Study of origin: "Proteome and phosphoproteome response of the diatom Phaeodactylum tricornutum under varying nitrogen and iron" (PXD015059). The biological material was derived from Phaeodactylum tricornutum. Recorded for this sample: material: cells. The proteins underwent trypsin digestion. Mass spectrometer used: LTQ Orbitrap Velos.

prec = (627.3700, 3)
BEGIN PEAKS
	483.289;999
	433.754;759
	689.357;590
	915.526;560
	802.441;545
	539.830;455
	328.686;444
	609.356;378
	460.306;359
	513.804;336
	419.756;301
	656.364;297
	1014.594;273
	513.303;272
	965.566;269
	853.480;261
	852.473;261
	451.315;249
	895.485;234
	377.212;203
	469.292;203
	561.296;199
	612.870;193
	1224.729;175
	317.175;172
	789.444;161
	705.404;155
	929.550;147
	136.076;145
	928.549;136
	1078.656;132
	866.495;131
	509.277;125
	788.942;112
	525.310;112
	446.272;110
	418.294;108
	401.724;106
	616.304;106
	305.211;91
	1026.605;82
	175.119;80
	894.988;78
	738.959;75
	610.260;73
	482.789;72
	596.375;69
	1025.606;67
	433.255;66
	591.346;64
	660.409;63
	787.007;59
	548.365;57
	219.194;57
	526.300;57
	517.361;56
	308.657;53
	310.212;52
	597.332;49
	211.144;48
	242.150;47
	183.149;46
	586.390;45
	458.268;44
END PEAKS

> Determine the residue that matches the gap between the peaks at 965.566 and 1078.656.
Spacing 113.090 -> leucine or isoleucine (L/I), residue mass 113.084.

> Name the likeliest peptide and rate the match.
1. (itraq8)-HVDPLVILQDSIAR (prob. 0.99)

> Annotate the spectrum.
175.119 -> y1+; 183.149 -> internal-PL-CO; 211.144 -> internal-PL; 242.150 -> internal-LQ; 305.211 -> cleaved tag; 310.212 -> internal-PLV; 328.686 -> b3++; 377.212 -> b4++; 401.724 -> y7++; 433.754 -> b5++; 446.272 -> y4+; 458.268 -> y8++; 483.289 -> b6++; 539.830 -> b7++; 561.296 -> y5+; 596.375 -> b8++; 612.870 -> y11++; 656.364 -> b3+; 660.409 -> b9++; 689.357 -> y6+; 802.441 -> y7+; 866.495 -> b5+; 915.526 -> y8+; 965.566 -> b6+; 1014.594 -> y9+; 1078.656 -> b7+; 1224.729 -> y11+